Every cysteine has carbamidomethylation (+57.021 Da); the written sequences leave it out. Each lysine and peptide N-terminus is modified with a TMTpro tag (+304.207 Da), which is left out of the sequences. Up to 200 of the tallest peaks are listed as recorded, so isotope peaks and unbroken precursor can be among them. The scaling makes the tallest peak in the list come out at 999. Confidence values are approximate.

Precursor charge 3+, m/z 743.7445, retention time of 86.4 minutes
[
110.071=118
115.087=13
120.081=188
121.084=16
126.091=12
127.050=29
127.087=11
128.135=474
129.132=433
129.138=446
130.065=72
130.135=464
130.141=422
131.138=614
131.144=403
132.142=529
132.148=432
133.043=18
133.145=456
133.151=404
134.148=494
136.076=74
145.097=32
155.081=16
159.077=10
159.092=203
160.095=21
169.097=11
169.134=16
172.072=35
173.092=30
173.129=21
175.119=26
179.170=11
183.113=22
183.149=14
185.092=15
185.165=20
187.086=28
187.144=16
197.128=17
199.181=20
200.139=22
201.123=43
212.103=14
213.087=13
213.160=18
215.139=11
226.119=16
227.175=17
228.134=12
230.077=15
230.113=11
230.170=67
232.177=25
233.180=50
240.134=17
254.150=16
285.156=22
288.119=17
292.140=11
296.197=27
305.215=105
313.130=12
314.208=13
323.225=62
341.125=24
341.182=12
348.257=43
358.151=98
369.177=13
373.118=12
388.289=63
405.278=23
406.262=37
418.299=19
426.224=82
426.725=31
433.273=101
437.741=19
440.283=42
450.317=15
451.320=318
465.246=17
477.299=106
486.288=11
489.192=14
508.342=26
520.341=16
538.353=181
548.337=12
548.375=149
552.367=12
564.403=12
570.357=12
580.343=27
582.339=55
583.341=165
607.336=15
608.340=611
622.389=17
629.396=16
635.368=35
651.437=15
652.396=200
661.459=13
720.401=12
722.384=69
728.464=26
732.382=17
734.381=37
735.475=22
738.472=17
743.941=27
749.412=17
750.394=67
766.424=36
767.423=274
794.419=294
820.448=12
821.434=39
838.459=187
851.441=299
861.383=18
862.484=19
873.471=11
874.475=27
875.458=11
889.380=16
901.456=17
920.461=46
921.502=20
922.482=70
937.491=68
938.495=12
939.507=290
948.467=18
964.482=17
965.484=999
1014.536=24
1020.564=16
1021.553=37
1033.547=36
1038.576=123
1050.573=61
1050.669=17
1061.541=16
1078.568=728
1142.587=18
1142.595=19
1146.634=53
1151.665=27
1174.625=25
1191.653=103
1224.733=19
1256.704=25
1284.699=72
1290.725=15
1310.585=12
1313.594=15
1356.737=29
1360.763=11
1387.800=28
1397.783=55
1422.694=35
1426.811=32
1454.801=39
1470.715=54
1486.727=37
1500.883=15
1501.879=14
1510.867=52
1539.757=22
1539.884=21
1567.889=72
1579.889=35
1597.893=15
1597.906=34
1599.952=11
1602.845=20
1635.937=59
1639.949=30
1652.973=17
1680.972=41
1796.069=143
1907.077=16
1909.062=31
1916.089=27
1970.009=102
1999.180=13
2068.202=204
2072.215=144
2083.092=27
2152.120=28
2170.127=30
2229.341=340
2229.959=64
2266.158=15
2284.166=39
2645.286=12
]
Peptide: TAMWGNLLVTADNSK
Assignment confidence: very high
Other possibilities: none
Calculated monoisotopic mass: 2228.2120 Da | Explained intensity: 71% | Bonds covered: 14 of 14 | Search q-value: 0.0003 | From protein: Sodium-driven chloride bicarbonate exchanger (Slc4a10, Q80ZA5) | Location: 1090-1104 | Taxon: Rattus norvegicus | Neutral mass: 2228.212 Da | Residues whose order the peaks leave open: none
Assignments: 451.320 is y1+, 538.353 is y2+, 652.396 is y3+, 767.423 is y4+, 838.459 is y5+, 939.507 is y6+, 1038.576 is y7+, 1151.665 is y8+, 406.262 is b1+, 477.299 is b2+, 608.340 is b3+, 794.419 is b4+, 851.441 is b5+, 965.484 is b6+, 1078.568 is b7+, 1191.653 is b8+, 1290.725 is b9+, 520.341 is y2-H2O+, 635.368 is y3-NH3+, 749.412 is y4-H2O+, 750.394 is y4-NH3+, 820.448 is y5-H2O+, 821.434 is y5-NH3+, 921.502 is y6-H2O+, 922.482 is y6-NH3+, 1020.564 is y7-H2O+, 1021.553 is y7-NH3+, 1061.541 is b7-NH3+, 1174.625 is b8-NH3+, 580.343 is a3+, 766.424 is a4+, 937.491 is a6+, 1050.573 is a7+, 145.097 is internal TA-CO, 155.081 is internal TA-H2O, 172.072 is internal GN, 173.092 is internal TA, 173.129 is internal VT-CO, 183.113 is internal VT-H2O, 185.165 is internal LV-CO, 199.181 is internal LL-CO, 200.139 is internal NL-CO, 201.123 is internal VT, 213.160 is internal LV, 227.175 is internal LL, 228.134 is internal NL, 230.077 is internal DN, 285.156 is internal GNL, 288.119 is internal TAD, 296.197 is internal LVT-H2O, 314.208 is internal LVT, 358.151 is internal WGN, 489.192 is internal MWGN, 159.092 is Imm-W, 305.215 is cleaved tag, 128.135 is reporter ion, 129.132 is reporter ion, 129.138 is reporter ion, 130.135 is reporter ion, 130.141 is reporter ion, 131.138 is reporter ion, 131.144 is reporter ion, 132.142 is reporter ion, 132.148 is reporter ion, 133.145 is reporter ion, 133.151 is reporter ion, 134.148 is reporter ion, 160.095 is Imm-W isotope, 938.495 is a6+ isotope

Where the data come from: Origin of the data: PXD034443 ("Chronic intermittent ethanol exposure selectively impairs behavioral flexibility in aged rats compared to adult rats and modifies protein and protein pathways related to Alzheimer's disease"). Organism: Rattus norvegicus. The peptides come from proteins digested with trypsin. Which instrument? Q Exactive HF.